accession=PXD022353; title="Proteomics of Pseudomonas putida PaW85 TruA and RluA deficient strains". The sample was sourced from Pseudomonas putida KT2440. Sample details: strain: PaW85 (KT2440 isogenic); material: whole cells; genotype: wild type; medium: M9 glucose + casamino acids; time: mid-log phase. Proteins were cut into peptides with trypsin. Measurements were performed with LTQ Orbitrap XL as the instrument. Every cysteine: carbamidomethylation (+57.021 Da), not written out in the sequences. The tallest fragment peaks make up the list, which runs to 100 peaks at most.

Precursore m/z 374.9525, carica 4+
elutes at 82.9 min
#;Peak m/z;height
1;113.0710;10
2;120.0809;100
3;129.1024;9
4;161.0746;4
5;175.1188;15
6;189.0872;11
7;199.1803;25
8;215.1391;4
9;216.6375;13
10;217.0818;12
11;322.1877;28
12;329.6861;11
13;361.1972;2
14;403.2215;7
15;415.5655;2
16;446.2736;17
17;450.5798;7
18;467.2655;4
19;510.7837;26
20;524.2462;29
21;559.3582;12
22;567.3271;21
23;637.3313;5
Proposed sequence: FSELSKFPETRR
Reliability: 0.99
Mods: none
Calculated monoisotopic mass: 1495.7783 Da
Precursor mass error: +1.7 ppm
Matched intensity: 61%
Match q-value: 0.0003
Source protein: Phenylalanine--tRNA ligase beta subunit (pheT, Q88K22)
Protein positions: 695-706
Taxon: Pseudomonas putida
Fragment assignments: 120.0809: immonium F, 510.7837: y8 2+, 567.3271: y9 2+, 175.1188: y1, 216.6375: y3 2+, 217.0818: int(SE), 329.6861: y5 2+, 189.0872: int(SE-CO), 403.2215: y6 2+, 450.5798: y11 3+, 467.2655: y7 2+